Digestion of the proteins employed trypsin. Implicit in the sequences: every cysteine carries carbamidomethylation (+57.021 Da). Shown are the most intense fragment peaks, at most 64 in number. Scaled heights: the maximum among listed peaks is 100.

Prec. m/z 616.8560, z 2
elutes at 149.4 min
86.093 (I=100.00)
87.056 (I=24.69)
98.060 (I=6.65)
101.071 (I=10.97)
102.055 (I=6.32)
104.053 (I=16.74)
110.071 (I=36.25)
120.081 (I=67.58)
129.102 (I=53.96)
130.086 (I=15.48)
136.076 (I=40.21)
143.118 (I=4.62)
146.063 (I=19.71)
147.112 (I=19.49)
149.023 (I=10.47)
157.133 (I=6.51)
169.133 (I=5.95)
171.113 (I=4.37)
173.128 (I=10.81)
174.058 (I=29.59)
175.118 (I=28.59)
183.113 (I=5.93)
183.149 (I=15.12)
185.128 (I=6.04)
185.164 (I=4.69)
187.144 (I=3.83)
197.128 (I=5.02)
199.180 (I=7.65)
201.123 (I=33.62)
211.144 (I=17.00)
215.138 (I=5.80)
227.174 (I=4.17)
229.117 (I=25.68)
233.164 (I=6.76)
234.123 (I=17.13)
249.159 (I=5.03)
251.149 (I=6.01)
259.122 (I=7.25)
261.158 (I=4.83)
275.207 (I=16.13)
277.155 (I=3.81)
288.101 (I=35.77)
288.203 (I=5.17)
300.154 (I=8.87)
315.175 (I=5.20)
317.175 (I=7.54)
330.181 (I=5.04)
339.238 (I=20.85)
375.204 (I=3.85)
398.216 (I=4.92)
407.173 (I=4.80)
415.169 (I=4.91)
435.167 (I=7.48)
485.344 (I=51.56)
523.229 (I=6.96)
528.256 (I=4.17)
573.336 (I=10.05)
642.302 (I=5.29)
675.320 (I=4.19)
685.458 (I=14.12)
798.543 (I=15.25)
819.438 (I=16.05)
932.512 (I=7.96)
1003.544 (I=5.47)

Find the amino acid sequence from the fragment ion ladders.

Neutral mass 1231.697 Da (precursor m/z 616.8560, 2+).

y ladder, read from the C-terminal end, beginning with water plus a proton (19.018):
y1 147.112: +128.094 = K
y2 275.207: +128.095 = K
y4 485.344: +210.137 = possibly L/I + P (order not shown)
y6 685.458: +200.114 = possibly L/I + S, or T + V (order not shown)
y7 798.543: +113.085 = L/I
MH+ exceeds the last y ion by 434.16, corresponding to a gap (residues unknown)

The b ladder begins at 1.007 (a proton) and is read from the N-terminus:
b1 174.058: +173.051 = M with the terminal +42.01
b2 288.101: +114.043 = N
b3 435.167: +147.066 = F

Reading, N- to C-terminus: [+42.0106]-MNFL[200.114][210.137]KK (unresolved stretches are given as masses). Each L may be isoleucine.

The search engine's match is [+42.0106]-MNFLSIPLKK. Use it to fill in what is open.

Gap 200.114 -> SI (200.116)
Gap 210.137 -> PL (210.137)
Its calculated mass is 1231.700 Da, and the precursor gives 1231.697.

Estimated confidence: high, 99%
Assigned peaks:
m/z 87.056: immonium N
m/z 104.053: immonium M
m/z 120.081: immonium F
m/z 129.102: y1-H2O+
m/z 130.086: y1-NH3+
m/z 146.063: a1+
m/z 147.112: y1+
m/z 174.058: b1+
m/z 275.207: y2+
m/z 288.101: b2+
m/z 339.238: int(PLK)
m/z 375.204: int(NFL)
m/z 407.173: a3+
m/z 435.167: b3+
m/z 485.344: y4+
m/z 685.458: y6+
m/z 798.543: y7+